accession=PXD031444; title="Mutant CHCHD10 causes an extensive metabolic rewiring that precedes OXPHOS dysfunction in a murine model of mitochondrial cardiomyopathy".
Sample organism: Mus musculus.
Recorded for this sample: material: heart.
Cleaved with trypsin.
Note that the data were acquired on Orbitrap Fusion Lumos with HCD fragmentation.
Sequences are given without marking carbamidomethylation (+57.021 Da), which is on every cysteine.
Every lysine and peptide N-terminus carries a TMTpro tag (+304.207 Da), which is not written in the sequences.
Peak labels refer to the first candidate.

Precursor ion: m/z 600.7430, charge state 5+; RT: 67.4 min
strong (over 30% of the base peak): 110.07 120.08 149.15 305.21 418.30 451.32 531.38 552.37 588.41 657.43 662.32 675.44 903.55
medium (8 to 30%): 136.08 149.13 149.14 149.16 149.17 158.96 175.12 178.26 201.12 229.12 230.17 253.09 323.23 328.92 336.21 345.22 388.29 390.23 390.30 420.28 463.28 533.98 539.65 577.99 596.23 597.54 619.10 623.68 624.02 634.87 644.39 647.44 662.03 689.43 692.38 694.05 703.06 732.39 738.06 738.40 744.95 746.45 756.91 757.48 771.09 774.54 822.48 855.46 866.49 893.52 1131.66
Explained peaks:
110.07 immonium H
120.08 immonium F
136.08 immonium Y
201.12 internal SL
229.12 internal LD
253.09 internal DH
305.21 intact tag
336.21 y3-H2O²⁺
345.22 y3²⁺
390.30 a1
418.30 b1
451.32 y1
531.38 b2
539.65 y8³⁺
552.37 y2
577.99 y9³⁺
588.41 b3
623.68 y10³⁺
624.02 y10³⁺+i
634.87 b9²⁺
647.44 a4
657.43 b4-H2O
662.03 y11³⁺
675.44 b4
689.43 y3
692.38 b10²⁺
703.06 b13³⁺
738.06 y13³⁺
738.40 y13³⁺+i
744.95 y7²⁺
746.45 y4
771.09 b15³⁺
866.49 y9²⁺
893.52 y5
903.55 b6
1131.66 b8
Putative peptide: LLGSLDIDHN[Deamidated]QYKFGHTK
Confidence in the match: highly likely, 85%
Other candidates: LLGSLDIDHNQ[Deamidated]YKFGHTK (less likely, 10%)
Same sequence; the site is what is uncertain.
PTMs: deamidation on N10; Chemical formula: C118[13C]21H218N28[15N]6O38; Monoisotopic mass: 2998.6698 Da; Error: +2.9 ppm; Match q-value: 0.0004; Order taken from the database: Y12-K13